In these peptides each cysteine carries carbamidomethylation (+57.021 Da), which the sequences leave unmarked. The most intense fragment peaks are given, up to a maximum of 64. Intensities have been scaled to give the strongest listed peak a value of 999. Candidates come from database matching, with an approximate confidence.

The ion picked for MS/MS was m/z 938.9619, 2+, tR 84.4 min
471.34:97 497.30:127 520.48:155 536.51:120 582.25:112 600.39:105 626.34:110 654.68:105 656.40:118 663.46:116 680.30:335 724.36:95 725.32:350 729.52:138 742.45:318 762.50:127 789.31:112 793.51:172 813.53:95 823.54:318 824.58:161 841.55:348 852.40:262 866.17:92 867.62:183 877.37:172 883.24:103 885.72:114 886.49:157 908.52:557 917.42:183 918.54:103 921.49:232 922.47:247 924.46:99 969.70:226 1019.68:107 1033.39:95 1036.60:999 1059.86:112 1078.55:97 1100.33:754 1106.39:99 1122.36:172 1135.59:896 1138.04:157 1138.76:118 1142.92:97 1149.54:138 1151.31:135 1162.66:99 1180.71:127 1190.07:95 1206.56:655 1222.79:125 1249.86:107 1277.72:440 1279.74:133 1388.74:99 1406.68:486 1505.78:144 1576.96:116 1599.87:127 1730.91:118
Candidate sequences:
#1 VNSAVEAAVQDLCELMK (0.99)
PTMs: only the fixed ones
Calculated monoisotopic mass: 1875.9070 Da
Matched intensity: 55%
Cleavages seen: 13 of 16
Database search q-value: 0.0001
Source protein: Uncharacterized protein (Tb11.01.7540, Q381J7)
Species: Trypanosoma brucei
Peak assignments:
520.48: y4
680.30: y5 +C
793.51: y6 +L
908.52: y7 +D
1036.60: y8 +Q
1135.59: y9 +V
1206.56: y10 +A
1277.72: y11 +A
1406.68: y12 +E
1505.78: y13 +V
1576.96: y14 +A
471.34: b5
600.39: b6 +E
742.45: b8 +AA
841.55: b9 +V
969.70: b10 +Q
1599.87: b15
1730.91: b16 +M
663.46: y5-NH3
1388.74: y12-H2O
724.36: b8-H2O
823.54: b9-H2O
1180.71: b12-NH3
813.53: a9
824.58: b9-H2O isotope

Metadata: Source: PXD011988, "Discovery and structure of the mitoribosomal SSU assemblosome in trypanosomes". Sample source (organism): Trypanosoma brucei brucei TREU927. Recorded for this sample: strain: TREU927; material: affinity-purified mitoribosomal small subunit assembly intermediate. Proteolytic enzyme: trypsin. The experiment used LTQ Orbitrap Elite as its mass spectrometer. Fragment masses are of low resolution, good to about 0.5 m/z.